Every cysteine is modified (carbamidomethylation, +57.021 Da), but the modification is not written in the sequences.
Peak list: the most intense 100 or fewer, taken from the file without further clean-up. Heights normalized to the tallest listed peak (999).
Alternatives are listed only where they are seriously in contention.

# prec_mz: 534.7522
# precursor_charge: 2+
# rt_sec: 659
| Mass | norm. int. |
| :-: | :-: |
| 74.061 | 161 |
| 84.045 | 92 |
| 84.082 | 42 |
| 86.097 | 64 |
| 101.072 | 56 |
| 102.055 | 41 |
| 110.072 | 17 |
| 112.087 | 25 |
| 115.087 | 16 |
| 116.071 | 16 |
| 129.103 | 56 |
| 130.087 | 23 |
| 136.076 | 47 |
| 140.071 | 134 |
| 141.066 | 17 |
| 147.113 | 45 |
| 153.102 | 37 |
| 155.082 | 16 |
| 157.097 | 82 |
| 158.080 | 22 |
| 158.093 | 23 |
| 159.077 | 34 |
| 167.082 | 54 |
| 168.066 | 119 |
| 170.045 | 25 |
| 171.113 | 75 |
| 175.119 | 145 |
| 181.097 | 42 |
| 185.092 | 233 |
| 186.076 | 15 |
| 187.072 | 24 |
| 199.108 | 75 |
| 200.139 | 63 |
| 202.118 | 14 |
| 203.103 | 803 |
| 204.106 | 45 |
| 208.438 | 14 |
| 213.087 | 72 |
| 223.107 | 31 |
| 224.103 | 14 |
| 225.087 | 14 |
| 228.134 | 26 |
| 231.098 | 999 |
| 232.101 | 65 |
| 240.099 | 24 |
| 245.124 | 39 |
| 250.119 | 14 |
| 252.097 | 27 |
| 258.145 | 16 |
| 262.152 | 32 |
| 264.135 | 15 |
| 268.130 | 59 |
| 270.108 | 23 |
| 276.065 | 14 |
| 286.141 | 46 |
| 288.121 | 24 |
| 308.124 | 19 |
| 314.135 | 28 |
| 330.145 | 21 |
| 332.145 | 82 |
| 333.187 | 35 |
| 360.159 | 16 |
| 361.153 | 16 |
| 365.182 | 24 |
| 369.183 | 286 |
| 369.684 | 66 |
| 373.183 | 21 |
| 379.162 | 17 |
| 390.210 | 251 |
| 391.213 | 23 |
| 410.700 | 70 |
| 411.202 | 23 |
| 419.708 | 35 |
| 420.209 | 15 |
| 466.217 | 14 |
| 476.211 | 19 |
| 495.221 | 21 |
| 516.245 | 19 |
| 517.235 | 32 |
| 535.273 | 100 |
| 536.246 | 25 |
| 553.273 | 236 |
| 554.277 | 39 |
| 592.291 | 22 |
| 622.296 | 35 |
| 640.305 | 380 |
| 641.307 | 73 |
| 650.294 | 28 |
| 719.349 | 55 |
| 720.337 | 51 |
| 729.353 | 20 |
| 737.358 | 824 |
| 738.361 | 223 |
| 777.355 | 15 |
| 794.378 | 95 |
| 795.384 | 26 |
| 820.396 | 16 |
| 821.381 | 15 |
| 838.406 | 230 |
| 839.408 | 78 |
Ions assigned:
175.12,y1
262.15,y2
333.19,y3
390.21,y4
553.27,y5
640.31,y6
737.36,y7
369.18,y7++
838.41,y8
419.71,y8++
231.10,b2
332.15,b3
158.09,y1-NH3
245.12,y2-NH3
373.18,y4-NH3
622.30,y6-H2O
719.35,y7-H2O
720.34,y7-NH3
820.40,y8-H2O
821.38,y8-NH3
410.70,y8-H2O++
213.09,b2-H2O
314.14,b3-H2O
74.06,a1
203.10,a2
141.07,int AS-H2O
157.10,int PS-CO
159.08,int AS
167.08,int PS-H2O
171.11,int TP-CO
181.10,int TP-H2O
185.09,int PS
199.11,int TP
268.13,int TPS-H2O
286.14,int TPS
308.12,int SYG
379.16,int SYGA
476.21,int PSYGA
84.05,Imm-E-H2O
102.06,Imm-E
112.09,Imm-R-NH3
136.08,Imm-Y
204.11,a2 iso1
232.10,b2 iso1
369.68,y7++ iso1
391.21,y4 iso1
411.20,y8-H2O++ iso1
420.21,y8++ iso1
554.28,y5 iso1
641.31,y6 iso1
738.36,y7 iso1
839.41,y8 iso1
Best candidate: TETPSYGASR
Probability correct: 99%
Not ruled out: none close
Mods: none; Theoretical neutral mass: 1067.4884 Da; Explained intensity: 81%; Bond coverage: 8 of 9; Protein match: Phosphodiesterase (PDE1A, A0ABI7Z9Z7); Residues: 434-443; Organism: Felis catus; Neutral mass: 1067.490 Da; Order not fixed by the main ion series: T1-E2

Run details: This sample is of Felis catus origin. Resource study building a PeptideAtlas of the domestic cat proteome from immortalized feline cell lines, several tissues and serum using DDA proteomics. Tissues come from a single healthy cat, acquired as technical replicate runs; the aim is identification coverage, not comparison between groups. Recorded for this sample: material: brain tissue; health: healthy. The digest was prepared with trypsin. Run on Q Exactive HF, fragmented with HCD.